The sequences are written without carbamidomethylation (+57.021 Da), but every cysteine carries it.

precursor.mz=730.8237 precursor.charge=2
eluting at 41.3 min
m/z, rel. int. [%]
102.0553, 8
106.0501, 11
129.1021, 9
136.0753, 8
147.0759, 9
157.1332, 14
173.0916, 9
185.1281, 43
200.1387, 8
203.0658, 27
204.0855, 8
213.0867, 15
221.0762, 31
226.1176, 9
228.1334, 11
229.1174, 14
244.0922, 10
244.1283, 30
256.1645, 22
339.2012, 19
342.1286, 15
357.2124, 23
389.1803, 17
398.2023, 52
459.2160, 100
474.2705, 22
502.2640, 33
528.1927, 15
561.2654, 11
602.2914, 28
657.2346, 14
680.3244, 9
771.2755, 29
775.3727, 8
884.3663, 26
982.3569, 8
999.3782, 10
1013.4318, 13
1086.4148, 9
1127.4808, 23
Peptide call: IAATPDEGEENLDS
Chance of being right: 99%
Modifications: none; Elemental formula: C59H93N15O28; Precursor error: +1.0 ppm; Species: Mus musculus; Precursor neutral mass: 1459.633 Da
Fragment annotation: 102.0553 is Imm-E | 106.0501 is y1 | 157.1332 is a2 | 185.1281 is b2 | 203.0658 is y2-H2O | 221.0762 is y2 | 226.1176 is int AAT-H2O | 244.1283 is int AAT | 256.1645 is b3 | 339.2012 is b4-H2O | 342.1286 is int PDE | 357.2124 is b4 | 528.1927 is int PDEGE | 657.2346 is int PDEGEE | 680.3244 is b7-H2O | 1013.4318 is b10 | 1086.4148 is y10-H2O | 1127.4808 is b11

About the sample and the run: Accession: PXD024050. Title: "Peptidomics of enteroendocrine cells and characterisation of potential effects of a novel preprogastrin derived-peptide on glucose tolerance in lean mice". The sample was obtained from Mus musculus. Note that the peptides were measured with no protease digestion. Measurements were performed with Q Exactive as the instrument.